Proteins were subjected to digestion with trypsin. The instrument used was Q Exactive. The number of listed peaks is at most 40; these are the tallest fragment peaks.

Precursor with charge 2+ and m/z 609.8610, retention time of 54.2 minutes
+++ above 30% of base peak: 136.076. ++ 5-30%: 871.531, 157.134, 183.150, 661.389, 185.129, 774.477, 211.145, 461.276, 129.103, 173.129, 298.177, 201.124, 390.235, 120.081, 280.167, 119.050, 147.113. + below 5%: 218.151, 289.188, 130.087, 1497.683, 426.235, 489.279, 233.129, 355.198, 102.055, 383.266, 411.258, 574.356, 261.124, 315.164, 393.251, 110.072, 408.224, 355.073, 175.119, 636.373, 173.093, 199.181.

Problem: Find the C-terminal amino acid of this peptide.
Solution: It is lysine (K).

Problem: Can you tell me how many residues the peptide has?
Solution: The peptide has 12 residues.

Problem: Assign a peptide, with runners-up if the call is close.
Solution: ALYPLSIATAAK 99%

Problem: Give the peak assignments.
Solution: 129.10: y1-H2O, 130.09: y1-NH3, 136.08: immonium Y, 147.11: y1, 157.13: a2, 173.09: int AT, 183.15: int PL-CO, 185.13: b2, 201.12: y2-NH3, 211.15: int PL, 218.15: y2, 233.13: int YP-CO, 261.12: int YP, 280.17: int PLS-H2O, 289.19: y3, 298.18: int PLS, 390.24: y4, 411.26: int PLSI, 461.28: y5, 574.36: y6, 661.39: y7, 774.48: y8, 871.53: y9

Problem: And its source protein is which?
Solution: Selenate reductase (FUT82_13445, A0AAE6IV61, Treponema phagedenis), residues 327 to 338; it is shared, with other genes numbering 1.

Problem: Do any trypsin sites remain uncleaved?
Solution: None present.